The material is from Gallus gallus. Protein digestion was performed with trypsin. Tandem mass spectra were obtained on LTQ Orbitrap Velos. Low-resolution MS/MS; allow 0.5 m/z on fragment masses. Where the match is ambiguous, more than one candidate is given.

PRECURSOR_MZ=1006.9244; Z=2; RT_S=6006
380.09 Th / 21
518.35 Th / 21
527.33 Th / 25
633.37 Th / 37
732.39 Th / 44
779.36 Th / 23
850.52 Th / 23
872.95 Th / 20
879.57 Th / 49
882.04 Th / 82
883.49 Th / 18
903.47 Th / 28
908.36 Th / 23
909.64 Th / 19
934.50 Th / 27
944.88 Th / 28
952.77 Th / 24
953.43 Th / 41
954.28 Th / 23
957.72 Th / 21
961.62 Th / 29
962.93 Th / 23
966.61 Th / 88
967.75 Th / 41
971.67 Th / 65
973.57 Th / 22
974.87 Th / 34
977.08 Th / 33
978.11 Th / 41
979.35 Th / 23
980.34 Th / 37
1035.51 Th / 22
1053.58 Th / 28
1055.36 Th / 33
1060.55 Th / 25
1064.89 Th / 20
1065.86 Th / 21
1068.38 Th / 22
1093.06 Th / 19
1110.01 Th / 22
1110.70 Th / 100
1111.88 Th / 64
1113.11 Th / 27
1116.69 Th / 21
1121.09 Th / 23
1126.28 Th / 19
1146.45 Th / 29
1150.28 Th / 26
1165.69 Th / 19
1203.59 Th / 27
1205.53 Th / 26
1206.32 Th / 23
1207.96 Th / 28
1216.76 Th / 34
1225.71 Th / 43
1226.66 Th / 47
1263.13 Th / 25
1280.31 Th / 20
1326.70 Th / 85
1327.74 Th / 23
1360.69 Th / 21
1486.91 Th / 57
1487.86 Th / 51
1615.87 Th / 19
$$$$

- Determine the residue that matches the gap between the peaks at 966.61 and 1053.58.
  Difference 86.97, in line with serine (S) (residue mass 87.03).

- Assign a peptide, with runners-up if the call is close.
  YSFEC[+57.0215]TDGSSFVDEIEK
Estimated confidence: 0.99

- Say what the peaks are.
  518.35 = y4 | 527.33 = b4 | 633.37 = y5 | 732.39 = y6 | 879.57 = y7 | 882.04 = y15 2+ | 903.47 = b7 | 966.61 = y8 | 967.75 = y8 isotope | 1053.58 = y9 | 1110.70 = y10 | 1111.88 = y10 isotope | 1225.71 = y11 | 1326.70 = y12 | 1327.74 = y12 isotope | 1486.91 = y13 | 1487.86 = y13 isotope | 1615.87 = y14

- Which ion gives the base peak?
  The ion y10 accounts for m/z 1110.70: the last 10 residues (GSSFVDEIEK), charge 1+.

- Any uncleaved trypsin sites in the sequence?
  Missed cleavages: none.

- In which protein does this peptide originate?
  Slit homolog 2 protein (SLIT2, A0A8V0Y6V4), residues 1506 to 1522; the same sequence is also encoded elsewhere (other genes: 1).